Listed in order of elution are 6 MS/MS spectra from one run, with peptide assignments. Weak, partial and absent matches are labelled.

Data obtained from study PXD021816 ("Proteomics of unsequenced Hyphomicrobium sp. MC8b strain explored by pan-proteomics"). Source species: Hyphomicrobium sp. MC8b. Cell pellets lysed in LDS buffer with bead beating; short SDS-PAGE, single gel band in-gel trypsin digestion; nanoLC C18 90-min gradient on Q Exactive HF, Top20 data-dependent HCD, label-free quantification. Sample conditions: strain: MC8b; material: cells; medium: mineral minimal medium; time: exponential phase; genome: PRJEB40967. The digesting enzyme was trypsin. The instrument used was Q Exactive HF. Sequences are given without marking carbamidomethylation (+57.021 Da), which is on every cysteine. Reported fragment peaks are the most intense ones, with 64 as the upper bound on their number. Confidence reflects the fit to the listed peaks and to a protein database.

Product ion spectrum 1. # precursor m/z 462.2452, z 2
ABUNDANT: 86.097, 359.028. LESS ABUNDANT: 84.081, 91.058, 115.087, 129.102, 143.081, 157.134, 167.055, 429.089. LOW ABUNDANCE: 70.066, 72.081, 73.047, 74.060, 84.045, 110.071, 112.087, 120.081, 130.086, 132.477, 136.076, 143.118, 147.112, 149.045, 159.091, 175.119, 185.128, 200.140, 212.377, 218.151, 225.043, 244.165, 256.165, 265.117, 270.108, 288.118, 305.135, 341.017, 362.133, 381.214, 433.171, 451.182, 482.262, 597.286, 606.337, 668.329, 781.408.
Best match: AALADTYAK (0.99)
Identified fragments:
- 86.097: imm. L/I
- 115.087: a2
- 143.081: b2
- 129.102: y1-H2O
- 84.081: imm. K-NH3
- 218.151: y2
- 668.329: y6
- 147.112: y1
- 136.076: imm. Y
- 130.086: y1-NH3
- 482.262: y4
- 597.286: y5
- 288.118: int. ADT
- 270.108: int. ADT-H2O
- 256.165: b3
- 781.408: y7
- 74.060: imm. T
- 451.182: int. ADTY
- 200.140: y2-H2O
- 381.214: y3

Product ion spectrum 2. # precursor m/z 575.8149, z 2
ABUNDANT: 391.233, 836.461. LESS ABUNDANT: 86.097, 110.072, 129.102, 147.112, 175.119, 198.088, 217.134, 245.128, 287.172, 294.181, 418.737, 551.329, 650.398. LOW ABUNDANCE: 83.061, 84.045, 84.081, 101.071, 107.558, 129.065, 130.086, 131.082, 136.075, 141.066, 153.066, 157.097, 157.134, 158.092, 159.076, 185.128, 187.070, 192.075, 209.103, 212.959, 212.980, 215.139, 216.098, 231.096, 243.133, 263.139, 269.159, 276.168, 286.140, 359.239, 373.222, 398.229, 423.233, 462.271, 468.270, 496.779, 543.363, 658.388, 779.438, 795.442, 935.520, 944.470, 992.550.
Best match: ASGVGEVKFTR (0.99)
Identified fragments:
- 836.461: y7
- 198.088: b3-H2O
- 175.119: y1
- 650.398: y5
- 551.329: y4
- 418.737: y7^2
- 423.233: y3
- 992.550: y9
- 216.098: b3
- 159.076: b2
- 276.168: y2
- 496.779: y9^2
- 84.081: imm. K-NH3
- 84.045: imm. E-H2O
- 141.066: b2-H2O
- 779.438: y6
- 935.520: y8
- 131.082: a2
- 468.270: y8^2
- 286.140: int. VGE
- 158.092: y1-NH3

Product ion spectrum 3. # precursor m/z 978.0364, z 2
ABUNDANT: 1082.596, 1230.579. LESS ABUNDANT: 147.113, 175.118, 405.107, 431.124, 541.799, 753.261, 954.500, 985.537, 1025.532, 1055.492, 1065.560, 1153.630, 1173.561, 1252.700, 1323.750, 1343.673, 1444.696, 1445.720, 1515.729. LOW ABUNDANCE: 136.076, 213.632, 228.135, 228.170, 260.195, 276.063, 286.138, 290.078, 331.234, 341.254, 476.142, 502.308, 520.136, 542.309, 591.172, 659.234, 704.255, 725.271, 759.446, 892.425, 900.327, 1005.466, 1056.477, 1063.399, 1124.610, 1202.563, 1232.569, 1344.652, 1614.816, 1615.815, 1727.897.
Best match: VKIVATLGPASAAPEM(ox)VER (0.99)
Identified fragments:
- 1230.579: y12
- 1173.561: y11
- 1343.673: y13
- 1515.729: y15
- 1444.696: y14
- 175.118: y1
- 1005.466: y9
- 1615.815: y16 iso1
- 341.254: b3
- 1727.897: y17
- 1614.816: y16
- 228.170: b2

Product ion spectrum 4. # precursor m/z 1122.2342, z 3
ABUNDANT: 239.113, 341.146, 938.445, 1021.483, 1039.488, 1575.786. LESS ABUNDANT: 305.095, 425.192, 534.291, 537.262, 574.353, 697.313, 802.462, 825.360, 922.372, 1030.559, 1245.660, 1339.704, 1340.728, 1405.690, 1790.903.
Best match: THWNSAQLTPQDPVTLGLCSQIDLDAEVKK (0.90)
Identified fragments:
- 341.146: int. PQD
- 1039.488: b9
- 1021.483: b9-H2O
- 938.445: b8
- 239.113: b2
- 1405.690: y12
- 1245.660: y11
- 825.360: b7
- 537.262: int. PQDPV
- 574.353: y5
- 1030.559: y9
- 802.462: y7
- 425.192: b3

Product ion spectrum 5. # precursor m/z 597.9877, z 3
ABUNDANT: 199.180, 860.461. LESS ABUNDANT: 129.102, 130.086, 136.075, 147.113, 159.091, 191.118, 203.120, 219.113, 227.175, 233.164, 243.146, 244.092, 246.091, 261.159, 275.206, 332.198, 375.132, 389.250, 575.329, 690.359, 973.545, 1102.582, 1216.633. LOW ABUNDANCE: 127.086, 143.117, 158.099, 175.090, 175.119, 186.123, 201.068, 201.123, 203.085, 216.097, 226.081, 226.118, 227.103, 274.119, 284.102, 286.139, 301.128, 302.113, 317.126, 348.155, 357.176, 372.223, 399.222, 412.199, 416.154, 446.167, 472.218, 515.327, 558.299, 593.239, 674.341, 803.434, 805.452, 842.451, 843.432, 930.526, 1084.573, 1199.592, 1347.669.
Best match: ILFAMNELGLDWNKK (0.99)
Identified fragments:
- 199.180: a2
- 860.461: y7
- 129.102: y1-H2O
- 219.113: int. FA
- 575.329: y4
- 973.545: y8
- 191.118: int. FA-CO
- 227.175: b2
- 244.092: int. NE
- 690.359: b6
- 1216.633: y10
- 389.250: y3
- 159.091: imm. W
- 246.091: int. MN
- 261.159: int. LF
- 147.113: y1
- 130.086: y1-NH3
- 233.164: int. LF-CO
- 275.206: y2
- 1102.582: b10
- 332.198: int. LFA
- 375.132: int. MNE
- 243.146: int. NK
- 357.176: int. NEL
- 1347.669: y11
- 843.432: y7-NH3
- 175.090: int. AM-CO
- 302.113: int. DW
- 803.434: y6
- 1084.573: b10-H2O
- 1199.592: b11-H2O
- 558.299: y4-NH3
- 226.081: int. NE-H2O
- 274.119: int. DW-CO
- 317.126: int. AMN
- 216.097: int. NE-CO
- 372.223: y3-NH3
- 286.139: int. GLD
- 203.085: int. AM
- 446.167: int. AMNE
- 674.341: y11^2
- 301.128: int. WN
- 472.218: int. GLDW
- 416.154: int. DWN
- 842.451: y7-H2O
- 399.222: int. LGLD

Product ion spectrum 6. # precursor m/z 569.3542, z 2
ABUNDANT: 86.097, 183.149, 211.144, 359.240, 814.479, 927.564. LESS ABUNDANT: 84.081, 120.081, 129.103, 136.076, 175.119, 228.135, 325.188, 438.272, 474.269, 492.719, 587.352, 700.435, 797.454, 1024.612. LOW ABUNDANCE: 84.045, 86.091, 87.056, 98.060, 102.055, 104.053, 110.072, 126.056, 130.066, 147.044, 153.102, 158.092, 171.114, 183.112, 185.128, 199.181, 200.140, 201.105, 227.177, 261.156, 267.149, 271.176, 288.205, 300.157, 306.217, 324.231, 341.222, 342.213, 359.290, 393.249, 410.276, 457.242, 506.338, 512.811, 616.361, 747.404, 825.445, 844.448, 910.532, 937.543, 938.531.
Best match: LPLNLLDAIR (0.65) or LPLNLLDALR (0.35)
Identified fragments under the best match:
- 814.479: y7
- 183.149: a2
- 86.097: imm. L/I
- 927.564: y8
- 211.144: b2
- 359.240: y3
- 700.435: y6
- 587.352: y5
- 325.188: int. PLN
- 175.119: y1
- 474.269: y4
- 1024.612: y9
- 797.454: y7-NH3
- 228.135: int. LN
- 438.272: b4
- 410.276: a4
- 910.532: y8-NH3
- 199.181: int. LL-CO
- 512.811: y9^2
- 341.222: int. LNL
- 200.140: int. LN-CO
- 457.242: y4-NH3
- 300.157: int. LDA
- 306.217: b3-H2O
- 158.092: y1-NH3
- 271.176: y2-NH3
- 288.205: y2
- 342.213: y3-NH3
- 324.231: b3
- 87.056: imm. N
- 227.177: int. LL
- 185.128: int. AI